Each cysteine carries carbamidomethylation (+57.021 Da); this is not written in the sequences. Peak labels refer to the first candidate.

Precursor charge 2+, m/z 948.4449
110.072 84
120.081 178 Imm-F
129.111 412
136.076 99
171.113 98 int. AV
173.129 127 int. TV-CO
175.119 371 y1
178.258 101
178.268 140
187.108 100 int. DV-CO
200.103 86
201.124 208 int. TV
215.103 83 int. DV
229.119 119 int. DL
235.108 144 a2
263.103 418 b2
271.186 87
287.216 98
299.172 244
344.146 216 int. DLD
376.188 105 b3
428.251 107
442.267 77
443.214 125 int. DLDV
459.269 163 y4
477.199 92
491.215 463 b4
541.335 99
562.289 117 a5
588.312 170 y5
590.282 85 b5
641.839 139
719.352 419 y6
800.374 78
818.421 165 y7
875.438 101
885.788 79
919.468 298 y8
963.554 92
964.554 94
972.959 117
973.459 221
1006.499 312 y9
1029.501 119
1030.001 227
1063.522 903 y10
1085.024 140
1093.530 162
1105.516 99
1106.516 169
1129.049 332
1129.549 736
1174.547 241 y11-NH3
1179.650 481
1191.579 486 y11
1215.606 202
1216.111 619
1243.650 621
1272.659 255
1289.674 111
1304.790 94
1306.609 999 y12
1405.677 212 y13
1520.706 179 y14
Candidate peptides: {"FDLDVDQGSTVMENAVR": "99%"}
Elemental formula: C79H126N22O30S | Calculated mass: 1894.8731 Da | Matched intensity: 52% | Bonds covered: 13 of 16 | Source protein: Ferredoxin, 2Fe-2S FDII electron transport iron-sulfur protein (fdx, Q2K7R8) | Order not shown by the fragments: F1-D2, N14-V16

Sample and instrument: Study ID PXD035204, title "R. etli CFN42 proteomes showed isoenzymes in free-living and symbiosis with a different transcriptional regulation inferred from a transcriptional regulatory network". Sample origin: Rhizobium etli CFN 42. The sample: strain: CFN42; material: free-living cells; setting: free-living culture; time: 6 h growth; medium: minimal medium with ammonium chloride and succinate. The peptides result from digestion with trypsin. Instrument and fragmentation method: LTQ, HCD.